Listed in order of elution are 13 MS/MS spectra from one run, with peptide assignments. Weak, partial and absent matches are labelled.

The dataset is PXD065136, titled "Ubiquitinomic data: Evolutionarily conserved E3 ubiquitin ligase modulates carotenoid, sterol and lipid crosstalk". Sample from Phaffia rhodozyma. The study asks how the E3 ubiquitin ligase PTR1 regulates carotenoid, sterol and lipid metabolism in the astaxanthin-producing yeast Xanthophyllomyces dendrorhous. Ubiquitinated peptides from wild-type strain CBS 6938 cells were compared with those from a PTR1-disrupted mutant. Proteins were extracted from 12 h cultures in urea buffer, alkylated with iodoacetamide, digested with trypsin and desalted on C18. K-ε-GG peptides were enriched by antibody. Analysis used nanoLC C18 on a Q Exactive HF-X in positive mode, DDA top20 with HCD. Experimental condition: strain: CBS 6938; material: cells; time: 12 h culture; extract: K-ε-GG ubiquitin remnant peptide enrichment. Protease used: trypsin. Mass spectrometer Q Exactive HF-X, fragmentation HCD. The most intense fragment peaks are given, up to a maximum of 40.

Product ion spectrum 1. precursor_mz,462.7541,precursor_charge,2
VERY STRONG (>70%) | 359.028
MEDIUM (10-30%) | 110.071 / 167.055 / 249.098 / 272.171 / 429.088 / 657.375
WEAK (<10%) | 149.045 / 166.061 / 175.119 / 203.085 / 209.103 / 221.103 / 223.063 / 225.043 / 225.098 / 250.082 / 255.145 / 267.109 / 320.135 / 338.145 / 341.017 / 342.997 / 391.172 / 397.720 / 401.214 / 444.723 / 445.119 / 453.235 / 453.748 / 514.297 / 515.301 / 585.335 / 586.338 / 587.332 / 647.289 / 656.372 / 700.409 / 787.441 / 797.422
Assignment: HSLNVQAR
Conf.: 0.90
Ion assignments: immonium H = 110.071, y7 = 787.441, prec-H2O^2+ = 453.748, y1 = 175.119, y6 = 700.409, b2 = 225.098
Apparently also in the isolation window: EHAALEPR, 2+, precursor 461.74. Ions: b2 = 267.109, y2 = 272.171, b3 = 338.145, y3 = 401.214, y4 = 514.297, y5 = 585.335, y6 = 656.372

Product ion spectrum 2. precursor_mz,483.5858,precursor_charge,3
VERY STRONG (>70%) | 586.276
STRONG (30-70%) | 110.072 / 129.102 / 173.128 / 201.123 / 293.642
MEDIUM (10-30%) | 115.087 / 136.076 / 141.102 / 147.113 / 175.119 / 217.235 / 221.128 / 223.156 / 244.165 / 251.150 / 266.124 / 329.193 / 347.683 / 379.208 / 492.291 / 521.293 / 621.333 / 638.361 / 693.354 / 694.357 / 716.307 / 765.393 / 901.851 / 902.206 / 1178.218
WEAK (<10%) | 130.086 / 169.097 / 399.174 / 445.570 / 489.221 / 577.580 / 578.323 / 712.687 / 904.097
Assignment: HQILEK[+114.0429]PC[+57.0215]GPR
Conf.: 0.99
Ion assignments: y5 = 586.276, immonium H = 110.072, y5^2+ = 293.642, b2 = 266.124, y3 = 329.193, b3 = 379.208, b4 = 492.291, b5 = 621.333, y1 = 175.119, y4 = 489.221

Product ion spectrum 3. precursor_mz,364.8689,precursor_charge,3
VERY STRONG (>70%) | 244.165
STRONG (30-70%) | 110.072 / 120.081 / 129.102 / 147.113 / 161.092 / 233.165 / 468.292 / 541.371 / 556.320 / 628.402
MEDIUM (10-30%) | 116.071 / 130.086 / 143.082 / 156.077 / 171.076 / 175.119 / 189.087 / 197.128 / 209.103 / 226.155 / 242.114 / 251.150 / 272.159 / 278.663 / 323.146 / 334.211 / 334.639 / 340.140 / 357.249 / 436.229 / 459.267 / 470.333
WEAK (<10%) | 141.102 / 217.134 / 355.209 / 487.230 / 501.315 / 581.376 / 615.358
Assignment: AHNLTPGNLR
Conf.: 0.99
Ion assignments: y5 = 556.320, immonium H = 110.072, b3 = 323.146, b2 = 209.103, y5^2+ = 278.663, y4 = 459.267, b4 = 436.229, y1 = 175.119
Apparently also in the isolation window: TSAILPK, 2+, precursor 365.23. Ions: y1 = 147.113, b2 = 189.087, y2 = 244.165, y3 = 357.249, y4 = 470.333, y5 = 541.371, y6 = 628.402

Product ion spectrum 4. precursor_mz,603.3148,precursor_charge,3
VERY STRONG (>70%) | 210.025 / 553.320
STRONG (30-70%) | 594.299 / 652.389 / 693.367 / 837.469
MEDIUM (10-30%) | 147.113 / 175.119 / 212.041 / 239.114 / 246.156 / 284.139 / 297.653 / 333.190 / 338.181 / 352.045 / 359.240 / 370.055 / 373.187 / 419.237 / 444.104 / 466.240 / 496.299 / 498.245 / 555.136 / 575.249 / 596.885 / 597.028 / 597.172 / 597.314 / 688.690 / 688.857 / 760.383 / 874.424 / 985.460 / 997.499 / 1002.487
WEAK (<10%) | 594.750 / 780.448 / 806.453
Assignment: THVQQVIQNDQADAIK
Conf.: 0.99
Ion assignments: b6 = 693.367, b5 = 594.299, y8 = 874.424, y9-NH3 = 985.460, b2 = 239.114, y1 = 147.113, b5^2+ = 297.653, prec-H2O^3+ = 597.314, b3 = 338.181, y9 = 1002.487, b4 = 466.240, y7 = 760.383, b7 = 806.453

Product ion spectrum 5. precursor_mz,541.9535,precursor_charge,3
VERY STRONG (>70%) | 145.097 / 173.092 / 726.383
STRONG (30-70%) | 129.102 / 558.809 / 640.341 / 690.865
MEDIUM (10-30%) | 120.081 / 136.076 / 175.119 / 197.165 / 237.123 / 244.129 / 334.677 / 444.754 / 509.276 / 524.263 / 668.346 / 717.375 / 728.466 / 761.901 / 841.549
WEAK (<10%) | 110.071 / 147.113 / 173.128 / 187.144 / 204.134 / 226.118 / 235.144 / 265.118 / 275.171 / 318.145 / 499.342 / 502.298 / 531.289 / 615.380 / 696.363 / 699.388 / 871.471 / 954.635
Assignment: TAATYVETATGNIRR
Conf.: 0.99
Ion assignments: y13^2+ = 726.383, a2 = 145.097, b2 = 173.092, y11^2+ = 640.341, y12^2+ = 690.865, y10^2+ = 558.809, y9^2+ = 509.276, y8^2+ = 444.754, immonium Y = 136.076, y1 = 175.119, y14^2+ = 761.901, y13-H2O^2+ = 717.375, b3 = 244.129, int TY-CO = 237.123, b3-H2O = 226.118, int TY = 265.118, y6-NH3 = 699.388, y8-NH3 = 871.471
Apparently also in the isolation window: KIILLVQAGK, 2+, precursor 541.87. Ions: y1 = 147.113, y2 = 204.134, y3 = 275.171, y5 = 502.298, y6 = 615.380, y7 = 728.466, y8 = 841.549, y9 = 954.635

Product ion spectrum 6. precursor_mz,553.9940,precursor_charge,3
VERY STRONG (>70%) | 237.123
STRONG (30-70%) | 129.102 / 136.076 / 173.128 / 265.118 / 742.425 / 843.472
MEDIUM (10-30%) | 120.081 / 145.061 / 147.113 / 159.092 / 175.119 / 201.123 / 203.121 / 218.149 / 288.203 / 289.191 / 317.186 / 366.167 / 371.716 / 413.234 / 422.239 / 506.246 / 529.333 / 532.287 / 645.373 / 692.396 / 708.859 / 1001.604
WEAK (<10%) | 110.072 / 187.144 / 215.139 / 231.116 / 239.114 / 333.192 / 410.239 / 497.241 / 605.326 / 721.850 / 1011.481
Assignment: SGSSLVKPVIYPSVVK
Conf.: 0.90
Ion assignments: y3^2+ = 173.128, y1-H2O = 129.102, immonium Y = 136.076, y5 = 529.333, y1 = 147.113, y9 = 1001.604, b2 = 145.061, y6 = 692.396
Apparently also in the isolation window: TYTPLAQWK, 2+, precursor 554.29. Ions: b2 = 265.118, y2 = 333.192, b3 = 366.167, y4 = 532.287, y5 = 645.373, y6 = 742.425, y7 = 843.472

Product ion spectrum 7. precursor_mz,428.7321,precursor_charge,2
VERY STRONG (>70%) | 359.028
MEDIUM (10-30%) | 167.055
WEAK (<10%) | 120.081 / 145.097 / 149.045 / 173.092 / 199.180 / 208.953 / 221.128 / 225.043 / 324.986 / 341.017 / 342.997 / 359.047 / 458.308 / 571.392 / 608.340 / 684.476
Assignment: TFGFSGLK
Conf.: 0.60
Ion assignments: a2 = 221.128, y6 = 608.340, immonium F = 120.081

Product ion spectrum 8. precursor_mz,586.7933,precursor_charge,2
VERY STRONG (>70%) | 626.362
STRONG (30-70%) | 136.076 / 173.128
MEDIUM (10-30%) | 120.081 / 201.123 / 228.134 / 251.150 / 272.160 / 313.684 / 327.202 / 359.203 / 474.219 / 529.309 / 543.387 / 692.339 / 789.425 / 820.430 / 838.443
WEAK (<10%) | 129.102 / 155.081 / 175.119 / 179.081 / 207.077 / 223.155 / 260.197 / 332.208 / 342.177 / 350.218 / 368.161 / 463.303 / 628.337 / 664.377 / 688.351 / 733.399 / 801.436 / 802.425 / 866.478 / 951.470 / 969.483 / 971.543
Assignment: YGFIGLGNM[+15.9949]GK
Conf.: 0.60
Ion assignments: immonium Y = 136.076, immonium F = 120.081, y7 = 692.339, y7-CH4SO = 628.337, b3 = 368.161, y1-H2O = 129.102

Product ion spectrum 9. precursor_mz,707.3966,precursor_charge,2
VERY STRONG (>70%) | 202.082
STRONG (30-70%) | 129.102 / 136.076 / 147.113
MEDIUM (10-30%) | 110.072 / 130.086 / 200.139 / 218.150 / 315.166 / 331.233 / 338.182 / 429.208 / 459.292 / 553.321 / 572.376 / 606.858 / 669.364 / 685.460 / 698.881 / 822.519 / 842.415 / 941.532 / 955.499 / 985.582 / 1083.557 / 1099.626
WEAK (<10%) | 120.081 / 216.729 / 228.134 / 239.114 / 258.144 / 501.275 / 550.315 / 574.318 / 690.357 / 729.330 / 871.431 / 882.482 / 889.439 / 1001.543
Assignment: SNINYHLLQLAK
Conf.: 0.99
Ion assignments: b2 = 202.082, y1 = 147.113, y1-H2O = 129.102, immonium Y = 136.076, y7 = 822.519, y9 = 1099.626, y2 = 218.150, y6 = 685.460, y3 = 331.233, y8 = 985.582, y1-NH3 = 130.086, b9 = 1083.557, prec-NH3^2+ = 698.881, b3 = 315.166, b7 = 842.415, y10^2+ = 606.858, y4 = 459.292, y5 = 572.376, b8 = 955.499, immonium H = 110.072, y2-H2O = 200.139, b4 = 429.208, int NI = 228.134, b6 = 729.330, y9^2+ = 550.315

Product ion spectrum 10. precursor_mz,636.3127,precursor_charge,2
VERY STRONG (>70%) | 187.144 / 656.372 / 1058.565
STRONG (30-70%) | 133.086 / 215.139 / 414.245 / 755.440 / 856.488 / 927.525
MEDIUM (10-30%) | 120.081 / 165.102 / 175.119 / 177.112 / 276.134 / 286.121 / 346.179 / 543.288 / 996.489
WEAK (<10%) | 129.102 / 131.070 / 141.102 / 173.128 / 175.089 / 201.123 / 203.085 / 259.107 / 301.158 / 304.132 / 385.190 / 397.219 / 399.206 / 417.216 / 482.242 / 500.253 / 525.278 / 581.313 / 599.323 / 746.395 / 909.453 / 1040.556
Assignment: FQSYGWNTLR
Conf.: 0.90
Ion assignments: y8 = 996.489, immonium F = 120.081, y1 = 175.119, b2 = 276.134, y6 = 746.395, y7 = 909.453, b2-NH3 = 259.107
Apparently also in the isolation window: TIMATVLEPAAR, 2+, precursor 636.85. Ions: b2 = 215.139, b3 = 346.179, y4 = 414.245, b4 = 417.216, y5 = 543.288, y6 = 656.372, y7 = 755.440, y8 = 856.488, y9 = 927.525, y10 = 1058.565

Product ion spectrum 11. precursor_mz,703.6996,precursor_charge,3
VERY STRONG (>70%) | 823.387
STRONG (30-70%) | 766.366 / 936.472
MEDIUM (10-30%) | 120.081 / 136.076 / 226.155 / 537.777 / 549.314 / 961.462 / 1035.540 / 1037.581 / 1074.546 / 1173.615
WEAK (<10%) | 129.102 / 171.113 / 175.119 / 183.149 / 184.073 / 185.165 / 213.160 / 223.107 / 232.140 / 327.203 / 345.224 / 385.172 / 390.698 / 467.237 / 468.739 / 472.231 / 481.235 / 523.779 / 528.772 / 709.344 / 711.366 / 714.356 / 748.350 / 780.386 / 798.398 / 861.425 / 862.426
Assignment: TPKPGTESYLVIGGC[+57.0215]GFLGR
Conf.: 0.99
Ion assignments: y8 = 823.387, y9 = 936.472, y7 = 766.366, immonium Y = 136.076, b9 = 961.462, b10 = 1074.546, y10 = 1035.540, b11 = 1173.615, int PK = 226.155, y5 = 549.314, immonium F = 120.081, b10^2+ = 537.777, int LV-CO = 185.165, y2 = 232.140, b8 = 798.398, b10-H2O^2+ = 528.772, b9^2+ = 481.235, b9-H2O^2+ = 472.231, y6 = 709.344, y9^2+ = 468.739, y1 = 175.119, b3 = 327.203, b8-H2O = 780.386, y3 = 345.224, int LV = 213.160, a2 = 171.113, int PGTE = 385.172, b7 = 711.366, b8-H2O^2+ = 390.698

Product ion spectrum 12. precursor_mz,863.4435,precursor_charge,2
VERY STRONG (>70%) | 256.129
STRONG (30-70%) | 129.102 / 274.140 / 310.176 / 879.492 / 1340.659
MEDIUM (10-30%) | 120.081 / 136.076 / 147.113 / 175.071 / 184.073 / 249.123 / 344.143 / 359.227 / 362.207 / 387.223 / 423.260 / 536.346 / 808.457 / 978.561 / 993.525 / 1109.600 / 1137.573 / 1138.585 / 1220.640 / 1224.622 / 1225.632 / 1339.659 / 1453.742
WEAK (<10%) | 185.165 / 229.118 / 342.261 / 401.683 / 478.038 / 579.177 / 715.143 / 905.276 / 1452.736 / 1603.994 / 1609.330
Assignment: SSVIDDMVASNALLYK
Conf.: 0.99
Ion assignments: b3-H2O = 256.129, y8 = 879.492, b3 = 274.140, y2 = 310.176, y12 iso1 = 1340.659, y1-H2O = 129.102, y12 = 1339.659, y9 = 978.561, y7 = 808.457, y3 = 423.260, y1 = 147.113, int IDD = 344.143, y10 = 1109.600, y4 = 536.346, y11 iso1 = 1225.632, b2 = 175.071, b4 = 387.223, immonium Y = 136.076, y11 = 1224.622, a4 = 359.227, int ID = 229.118, y13 = 1452.736

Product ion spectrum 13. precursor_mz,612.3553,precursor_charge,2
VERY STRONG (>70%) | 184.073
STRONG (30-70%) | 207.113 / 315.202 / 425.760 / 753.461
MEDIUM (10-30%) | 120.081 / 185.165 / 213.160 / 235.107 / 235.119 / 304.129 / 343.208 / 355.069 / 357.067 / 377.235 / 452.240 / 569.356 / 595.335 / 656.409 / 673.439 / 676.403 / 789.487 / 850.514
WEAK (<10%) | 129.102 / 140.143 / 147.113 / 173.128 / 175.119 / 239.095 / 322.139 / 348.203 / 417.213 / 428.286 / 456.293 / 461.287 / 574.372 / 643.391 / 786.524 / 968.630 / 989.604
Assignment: SFSLLFTIPAK
Conf.: 0.99
Ion assignments: a2 = 207.113, y3 = 315.202, y6 = 676.403, b2 = 235.107, b3-H2O = 304.129, y7 = 789.487, immonium F = 120.081, b3 = 322.139, y9 = 989.604, y1 = 147.113, b4-H2O = 417.213, y4 = 428.286, y1-H2O = 129.102